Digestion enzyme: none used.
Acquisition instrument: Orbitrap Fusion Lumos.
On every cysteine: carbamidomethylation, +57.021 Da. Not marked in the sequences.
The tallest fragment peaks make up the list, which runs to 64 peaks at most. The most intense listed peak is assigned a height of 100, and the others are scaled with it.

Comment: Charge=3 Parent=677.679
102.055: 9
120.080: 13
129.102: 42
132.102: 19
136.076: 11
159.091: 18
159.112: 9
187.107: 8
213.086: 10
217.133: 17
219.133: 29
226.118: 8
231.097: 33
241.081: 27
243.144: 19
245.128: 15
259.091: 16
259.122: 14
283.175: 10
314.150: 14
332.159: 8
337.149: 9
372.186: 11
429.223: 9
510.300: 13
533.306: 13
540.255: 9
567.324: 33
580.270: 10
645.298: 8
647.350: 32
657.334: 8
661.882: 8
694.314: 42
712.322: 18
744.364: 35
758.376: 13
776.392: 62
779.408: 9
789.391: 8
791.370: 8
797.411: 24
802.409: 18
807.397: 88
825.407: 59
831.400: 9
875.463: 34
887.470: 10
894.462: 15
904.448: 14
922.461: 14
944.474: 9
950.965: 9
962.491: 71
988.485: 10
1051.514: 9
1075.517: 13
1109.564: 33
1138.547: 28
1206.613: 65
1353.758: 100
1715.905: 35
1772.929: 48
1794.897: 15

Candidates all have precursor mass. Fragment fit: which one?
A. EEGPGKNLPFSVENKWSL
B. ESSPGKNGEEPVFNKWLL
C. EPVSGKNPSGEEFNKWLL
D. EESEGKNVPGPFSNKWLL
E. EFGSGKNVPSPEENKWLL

A - EEGPGKNLPFSVENKWSL. How many b and y ions match? 15 for A, 1 for B, 1 for C, 3 for D and 1 for E.

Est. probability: 99%
Fragment matches: a1 (102.055), immonium F (120.080), y1 (132.102), immonium W (159.091), int SV-CO (159.112), int SV (187.107), int PF-CO (217.133), y2 (219.133), a2 (231.097), b2-H2O (241.081), int KN (243.144), int PF (245.128), b2 (259.091), int PGK (283.175), int PFS-H2O (314.150), int PFS (332.159), int ENK (372.186), int NKW (429.223), int PGKNL (510.300), y4 (533.306), b6-H2O (580.270), y5 (647.350), b7-H2O (694.314), b7 (712.322), y6-H2O (758.376), y6 (776.392), a8 (797.411), b8-H2O (807.397), b8 (825.407), y7 (875.463), a9 (894.462), b9-H2O (904.448), b9 (922.461), y8-H2O (944.474), y8 (962.491), b10-H2O (1051.514), y9 (1109.564), b11-H2O (1138.547), y10 (1206.613), y15 (1715.905), y16 (1772.929)